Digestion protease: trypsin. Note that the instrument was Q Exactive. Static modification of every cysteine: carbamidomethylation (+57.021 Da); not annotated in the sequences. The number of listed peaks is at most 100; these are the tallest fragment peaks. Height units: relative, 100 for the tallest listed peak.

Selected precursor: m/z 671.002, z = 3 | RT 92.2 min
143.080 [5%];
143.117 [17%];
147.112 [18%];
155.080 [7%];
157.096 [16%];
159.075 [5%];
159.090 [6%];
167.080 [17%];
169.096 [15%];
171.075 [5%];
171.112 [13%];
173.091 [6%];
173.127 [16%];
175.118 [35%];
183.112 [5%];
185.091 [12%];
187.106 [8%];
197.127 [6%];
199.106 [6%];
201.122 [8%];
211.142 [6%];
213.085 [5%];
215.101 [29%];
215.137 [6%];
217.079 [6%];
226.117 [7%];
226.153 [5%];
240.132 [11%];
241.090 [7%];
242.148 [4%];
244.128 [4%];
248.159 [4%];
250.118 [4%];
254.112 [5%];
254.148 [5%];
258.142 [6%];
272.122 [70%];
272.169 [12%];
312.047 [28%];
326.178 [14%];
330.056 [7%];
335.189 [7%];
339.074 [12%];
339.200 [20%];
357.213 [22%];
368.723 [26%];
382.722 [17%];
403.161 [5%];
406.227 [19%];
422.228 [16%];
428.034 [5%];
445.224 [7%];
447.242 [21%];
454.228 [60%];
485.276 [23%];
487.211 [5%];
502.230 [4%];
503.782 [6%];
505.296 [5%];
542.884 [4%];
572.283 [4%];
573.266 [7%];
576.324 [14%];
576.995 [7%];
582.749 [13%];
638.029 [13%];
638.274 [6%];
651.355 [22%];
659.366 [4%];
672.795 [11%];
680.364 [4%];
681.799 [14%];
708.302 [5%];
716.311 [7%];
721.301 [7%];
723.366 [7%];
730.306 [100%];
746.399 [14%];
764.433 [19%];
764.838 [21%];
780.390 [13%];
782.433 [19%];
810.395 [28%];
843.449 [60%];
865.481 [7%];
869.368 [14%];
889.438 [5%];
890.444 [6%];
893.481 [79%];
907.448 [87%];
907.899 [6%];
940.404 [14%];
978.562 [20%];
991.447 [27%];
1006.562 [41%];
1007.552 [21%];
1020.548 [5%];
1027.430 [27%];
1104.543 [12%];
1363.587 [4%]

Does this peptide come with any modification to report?
Yes; phosphorylation on S6 and oxidation on M12.

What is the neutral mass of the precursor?
By the relation M = (m/z − 1.00728) × 3, M is 2009.984 Da.

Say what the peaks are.
y1 +K: 147.112
y2 +T: 248.159
y3 +S: 335.189
y4 +A: 406.227
y5 +V: 505.296
y6 +A: 576.324
y7 +M(+15.99): 723.366
y8 +S: 810.395
y9 +P: 907.448
y9^2: 454.228
b2 +LS: 201.122
b4 +RQ: 485.276
b8: 991.447
b9 +L: 1104.543
y7-CH4SO: 659.366
y8-CH4SO: 746.399
y9-CH4SO: 843.449
y9-H2O: 889.438
y9-CH4SO^2: 422.228
y9-H2O^2: 445.224
b2-H2O: 183.112
b6-H3PO4: 651.355
b6-H3PO4^2: 326.178
b7-H3PO4: 764.433
b7-H3PO4^2: 382.722
b8-H3PO4: 893.481
b8-H3PO4^2: 447.242
b9-H3PO4: 1006.562
b9-H3PO4^2: 503.782
a2: 173.127
int(VAS-H2O): 240.132
int(AVA): 242.148
int(VAS): 258.142
int(PSM(+15.99)A): 403.161
int(PSM(+15.99)AV): 502.230
int(PSM(+15.99)AVA): 573.266

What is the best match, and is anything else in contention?
LSRQPS(+79.97)IELPSM(+15.99)AVASTK - near certain, 98%

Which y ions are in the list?
y1, y2, y3, y4, y5, y6, y7, y8 and y9.

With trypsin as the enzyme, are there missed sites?
No cut occurred after R3, so the count is 1.

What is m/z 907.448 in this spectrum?
m/z 907.448 is due to y9, that is, the last 9 residues (PSMAVASTK), charge 1+.

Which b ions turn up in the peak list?
b2, b4, b8 and b9.